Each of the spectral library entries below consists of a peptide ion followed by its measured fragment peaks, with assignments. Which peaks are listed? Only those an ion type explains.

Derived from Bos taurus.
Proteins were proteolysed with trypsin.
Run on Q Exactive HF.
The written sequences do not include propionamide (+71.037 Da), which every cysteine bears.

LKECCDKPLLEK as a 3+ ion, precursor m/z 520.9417
129.102   1000 = y1-H2O;
130.086   164 = y1-NH3;
147.112   215 = y1;
242.186   44 = b2;
258.144   102 = y2-H2O;
276.154   93 = y2;
300.191   33 = y5^2+;
371.227   27 = b3;
389.239   75 = y3;
453.269   39 = int. PLLE;
483.247   135 = y11^3+;
508.777   29 = y8^2+;
581.362   27 = y5-H2O;
586.786   32 = b9^2+;
595.801   90 = y9^2+;
599.374   163 = y5;
643.331   29 = b10^2+;
651.313   189 = y10-H2O^2+;
660.322   208 = y10^2+;
724.368   213 = y11^2+;
727.471   51 = y6;
834.348   54 = b6;
1016.539   55 = y8
Chance of being right: 99%